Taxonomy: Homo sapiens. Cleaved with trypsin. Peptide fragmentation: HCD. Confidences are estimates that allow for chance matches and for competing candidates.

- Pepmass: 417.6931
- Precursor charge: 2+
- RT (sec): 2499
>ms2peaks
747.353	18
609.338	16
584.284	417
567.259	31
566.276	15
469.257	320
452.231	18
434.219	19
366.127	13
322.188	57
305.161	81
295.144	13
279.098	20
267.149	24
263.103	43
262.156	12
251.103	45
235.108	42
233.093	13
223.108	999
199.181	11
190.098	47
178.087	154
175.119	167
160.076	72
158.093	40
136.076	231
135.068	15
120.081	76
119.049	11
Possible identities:
1. SYDFFR 99%
Modified residues: none
Calculated mass: 833.3708 Da
Explained intensity: 88%
Cleavages seen: 5 of 5
Protein match: 6-phosphofructo-2-kinase/fructose-2,6-bisphosphatase 2 (PFKFB2, O60825)
Protein positions: 87-92
Protein's organism: Homo sapiens
Neutral mass: 833.372 Da
Assigned peaks: imm F at 120.081, imm Y at 136.076, y1-NH3 at 158.093, y1 at 175.119, a2 at 223.108, b2-H2O at 233.093, int. DF-CO at 235.108, b2 at 251.103, int. DF at 263.103, int. FF-CO at 267.149, int. YD at 279.098, int. FF at 295.144, y2-NH3 at 305.161, y2 at 322.188, b3 at 366.127, y3-NH3 at 452.231, y3 at 469.257, y4-H2O at 566.276, y4-NH3 at 567.259, y4 at 584.284, y5 at 747.353